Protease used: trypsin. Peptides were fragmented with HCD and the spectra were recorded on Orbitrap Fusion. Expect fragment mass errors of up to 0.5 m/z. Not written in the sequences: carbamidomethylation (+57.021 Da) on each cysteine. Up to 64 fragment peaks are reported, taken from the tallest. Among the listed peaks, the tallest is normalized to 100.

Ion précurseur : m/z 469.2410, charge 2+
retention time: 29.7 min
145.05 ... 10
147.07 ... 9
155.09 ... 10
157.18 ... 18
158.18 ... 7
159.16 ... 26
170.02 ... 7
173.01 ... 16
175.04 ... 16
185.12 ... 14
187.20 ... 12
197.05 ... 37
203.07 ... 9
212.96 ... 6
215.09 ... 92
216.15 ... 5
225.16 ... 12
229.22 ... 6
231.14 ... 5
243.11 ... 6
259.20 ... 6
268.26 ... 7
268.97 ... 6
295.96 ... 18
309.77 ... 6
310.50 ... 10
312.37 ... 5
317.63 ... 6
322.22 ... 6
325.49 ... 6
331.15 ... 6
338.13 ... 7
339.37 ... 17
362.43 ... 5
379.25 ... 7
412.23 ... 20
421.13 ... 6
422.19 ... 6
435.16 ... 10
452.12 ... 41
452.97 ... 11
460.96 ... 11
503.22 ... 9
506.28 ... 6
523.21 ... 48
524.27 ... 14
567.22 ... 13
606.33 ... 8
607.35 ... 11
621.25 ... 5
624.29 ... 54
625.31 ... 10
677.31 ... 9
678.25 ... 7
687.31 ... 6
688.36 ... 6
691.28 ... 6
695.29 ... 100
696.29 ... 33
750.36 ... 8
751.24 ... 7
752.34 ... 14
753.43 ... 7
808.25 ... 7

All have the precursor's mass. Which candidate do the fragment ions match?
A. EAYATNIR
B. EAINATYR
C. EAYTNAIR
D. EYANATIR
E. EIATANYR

Choice E (EIATANYR). Matching b and y ions: 4 for A, 5 for B, 2 for C, 3 for D and 9 for E.

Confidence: almost certain
Annotated peaks:
175.04: y(1)+
215.09: a(2)+
225.16: b(2)-H2O+
243.11: b(2)+
338.13: y(2)+
435.16: y(3)-NH3+
452.12: y(3)+
452.97: y(3)+ M+1
506.28: y(4)-NH3+
523.21: y(4)+
524.27: y(4)+ M+1
606.33: y(5)-H2O+
624.29: y(5)+
625.31: y(5)+ M+1
677.31: y(6)-H2O+
695.29: y(6)+
696.29: y(6)+ M+1